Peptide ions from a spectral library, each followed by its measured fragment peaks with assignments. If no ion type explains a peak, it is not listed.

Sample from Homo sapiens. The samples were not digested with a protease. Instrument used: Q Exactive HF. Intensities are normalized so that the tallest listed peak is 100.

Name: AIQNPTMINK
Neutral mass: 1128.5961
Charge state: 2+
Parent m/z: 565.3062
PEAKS
945.484/7.9% y_8
928.455/18.6% y_8-NH3
927.472/19.2% y_8-H2O
817.423/33.0% y_7
703.381/100.0% y_6
557.277/3.7% internal PTMIN
505.281/13.4% y_4
374.240/11.3% y_3
330.149/4.0% internal PTM
313.187/10.5% b_3
261.156/14.9% y_2
244.129/3.7% y_2-NH3
243.109/10.0% internal QN
242.149/3.4% internal IQ
212.104/3.1% internal NP
199.108/3.0% internal PT
185.129/17.2% b_2
157.134/69.6% a_2
129.103/9.5% y_1-H2O
101.071/31.5% imm(Q)
86.097/31.8% imm(L/I)
84.045/12.2% imm(Q-NH3)
Match probability: 99%

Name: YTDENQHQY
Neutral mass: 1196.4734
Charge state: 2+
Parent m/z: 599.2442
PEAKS
1034.417/26.8% y_8
1017.394/6.4% y_8-NH3
933.370/43.2% y_7
916.344/9.5% y_7-NH3
818.342/8.3% y_6
800.338/4.1% y_6-H2O
689.300/7.9% y_5
575.256/2.0% y_4
508.224/2.4% internal NQHQ
447.199/20.7% y_3
380.146/1.9% b_3
362.135/4.1% b_3-H2O
310.140/2.3% y_2
293.114/2.2% y_2-NH3
292.129/6.9% y_2-H2O
266.125/4.7% internal QH
265.118/12.4% b_2
247.108/4.4% b_2-H2O
245.077/4.5% internal DE
237.124/37.8% a_2
217.082/2.3% internal TD
136.076/100.0% imm(Y)
110.072/4.7% imm(H)
101.071/1.9% imm(Q)
Match probability: 99%

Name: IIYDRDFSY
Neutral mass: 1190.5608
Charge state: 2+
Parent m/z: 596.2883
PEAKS
1078.486/11.2% y_8
965.399/100.0% y_7
923.466/2.3% b_7
802.335/6.2% y_6
784.326/2.5% y_6-H2O
687.310/5.6% y_5
269.114/3.9% y_2
227.176/5.6% b_2
199.181/28.9% a_2
182.082/6.4% y_1
136.076/4.7% imm(Y)
120.081/1.8% imm(F)
86.097/37.5% imm(L/I)
Match probability: 99%

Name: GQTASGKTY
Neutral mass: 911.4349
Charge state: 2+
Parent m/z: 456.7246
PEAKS
727.361/19.8% y_7
626.315/32.6% y_6
555.278/45.5% y_5
468.247/10.5% y_4
374.204/21.4% internal SGKT
355.179/20.1% y_7-H2O^2
344.193/7.8% internal ASGK
287.135/18.8% b_3
283.129/18.2% y_2
273.156/36.8% internal SGK
270.109/7.2% b_3-NH3
186.088/100.0% b_2
182.081/32.8% y_1
169.061/67.6% b_2-NH3
136.076/14.5% imm(Y)
84.081/15.2% imm(K-NH3)
84.045/7.9% imm(Q-NH3)
Match probability: 90%
Lower-ranked matches: GQTGTGKTY 10%